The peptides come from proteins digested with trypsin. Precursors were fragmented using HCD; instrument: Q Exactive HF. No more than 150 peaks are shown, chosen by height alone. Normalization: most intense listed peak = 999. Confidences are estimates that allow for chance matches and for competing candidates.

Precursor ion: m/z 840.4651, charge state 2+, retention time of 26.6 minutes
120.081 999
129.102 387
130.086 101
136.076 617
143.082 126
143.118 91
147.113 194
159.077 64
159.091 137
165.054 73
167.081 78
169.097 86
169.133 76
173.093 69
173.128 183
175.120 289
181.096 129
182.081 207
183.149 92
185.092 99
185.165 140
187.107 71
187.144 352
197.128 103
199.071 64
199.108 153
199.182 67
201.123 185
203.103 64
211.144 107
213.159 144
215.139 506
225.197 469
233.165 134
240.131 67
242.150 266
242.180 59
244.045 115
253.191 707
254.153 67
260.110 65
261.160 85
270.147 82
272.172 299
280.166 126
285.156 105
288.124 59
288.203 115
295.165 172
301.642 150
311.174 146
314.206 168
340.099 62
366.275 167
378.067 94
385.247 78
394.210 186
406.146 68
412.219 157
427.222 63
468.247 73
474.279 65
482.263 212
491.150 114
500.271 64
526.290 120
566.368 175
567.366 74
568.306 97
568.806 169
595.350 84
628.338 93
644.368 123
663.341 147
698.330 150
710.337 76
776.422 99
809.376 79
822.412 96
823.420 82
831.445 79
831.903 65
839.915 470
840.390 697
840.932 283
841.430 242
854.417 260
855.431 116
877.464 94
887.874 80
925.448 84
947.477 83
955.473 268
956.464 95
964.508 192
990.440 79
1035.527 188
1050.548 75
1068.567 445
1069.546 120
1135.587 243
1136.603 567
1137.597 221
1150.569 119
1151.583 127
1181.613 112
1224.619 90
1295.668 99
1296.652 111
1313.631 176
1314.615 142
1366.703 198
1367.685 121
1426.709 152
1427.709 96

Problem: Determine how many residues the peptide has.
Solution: 16 residues in total.

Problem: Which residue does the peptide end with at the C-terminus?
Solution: Lysine, symbol K.

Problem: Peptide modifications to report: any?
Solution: No modifications to list.

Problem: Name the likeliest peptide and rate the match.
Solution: TLVANIITGVTEGYTK
Probability: 99%

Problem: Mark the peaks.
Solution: y1 = 147.11; y4 = 468.25; y6 = 698.33; y8 = 854.42; y9 = 955.47; y10 = 1068.57; y12 = 1295.67; y13 = 1366.70; b2 = 215.14; b3 = 314.21; b4 = 385.25; y1-H2O = 129.10; y1-NH3 = 130.09; y10-H2O = 1050.55; b2-H2O = 197.13; b5-NH3 = 482.26; b6-NH3 = 595.35; a2 = 187.14; p-H2O++ = 831.45; int(VAN) = 285.16; Imm-Y = 136.08

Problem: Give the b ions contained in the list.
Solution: b2, b3 and b4.

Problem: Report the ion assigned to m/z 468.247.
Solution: The peak at m/z 468.247 is the ion y4, which here means the last 4 residues (GYTK), charge 1+.